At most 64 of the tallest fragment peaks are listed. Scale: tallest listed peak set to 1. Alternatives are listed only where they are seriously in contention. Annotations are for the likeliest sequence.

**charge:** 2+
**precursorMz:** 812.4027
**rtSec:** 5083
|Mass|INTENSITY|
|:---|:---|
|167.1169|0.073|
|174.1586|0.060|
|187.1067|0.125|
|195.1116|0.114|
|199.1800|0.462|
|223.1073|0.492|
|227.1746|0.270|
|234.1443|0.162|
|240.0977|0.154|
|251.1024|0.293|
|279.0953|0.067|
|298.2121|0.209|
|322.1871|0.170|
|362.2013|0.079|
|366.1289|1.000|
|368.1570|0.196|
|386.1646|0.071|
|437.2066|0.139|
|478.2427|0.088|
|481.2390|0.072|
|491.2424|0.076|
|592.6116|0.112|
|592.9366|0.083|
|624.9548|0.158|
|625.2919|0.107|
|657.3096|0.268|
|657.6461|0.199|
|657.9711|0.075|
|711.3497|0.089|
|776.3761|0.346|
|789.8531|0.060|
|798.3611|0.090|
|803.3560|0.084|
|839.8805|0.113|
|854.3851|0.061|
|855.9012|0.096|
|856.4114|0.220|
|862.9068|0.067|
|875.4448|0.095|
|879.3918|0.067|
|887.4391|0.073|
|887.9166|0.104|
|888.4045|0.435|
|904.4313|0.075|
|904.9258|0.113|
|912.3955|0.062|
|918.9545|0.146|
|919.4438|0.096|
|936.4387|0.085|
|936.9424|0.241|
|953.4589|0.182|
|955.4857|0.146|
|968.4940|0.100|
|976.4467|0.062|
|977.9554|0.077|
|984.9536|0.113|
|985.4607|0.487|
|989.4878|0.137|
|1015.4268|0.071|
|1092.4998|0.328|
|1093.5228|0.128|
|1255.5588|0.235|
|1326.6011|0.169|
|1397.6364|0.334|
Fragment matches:
y_2: 234.1443
y_4: 362.2013
y_5: 491.2424
y_8: 776.3761
y_9: 875.4448
y_10: 989.4878
y_11: 1092.4998
y_12: 1255.5588
y_13: 1326.6011
y_14: 1397.6364
b_2: 227.1746
b_3: 298.2121
b_9-H2O: 887.4391
a_2: 199.1800
int NVGD: 386.1646
Rank 1: LIAAYCNVGDIEGASK
Confidence in the match: confident
Monoisotopic mass: 1622.7974 Da
Precursor error: -4.0 ppm
Backbone bonds with an ion: 10 of 15
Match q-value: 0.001
Protein match: Leucine-rich PPR motif-containing protein, mitochondrial (Lrpprc, G3GV47)
Neutral mass: 1622.791 Da

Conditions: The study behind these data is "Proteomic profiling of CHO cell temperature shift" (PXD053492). This one is from Cricetulus griseus. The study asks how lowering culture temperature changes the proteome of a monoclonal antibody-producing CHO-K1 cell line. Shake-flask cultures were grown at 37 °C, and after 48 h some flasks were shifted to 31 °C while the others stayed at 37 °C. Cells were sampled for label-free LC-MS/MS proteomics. Conditions of this sample: strain: CHO-K1 (monoclonal antibody producing); material: cells; medium: SFM-II; treatment: temperature shift to 31 °C. Proteins were proteolysed with trypsin. Acquisition: HCD on Orbitrap Eclipse.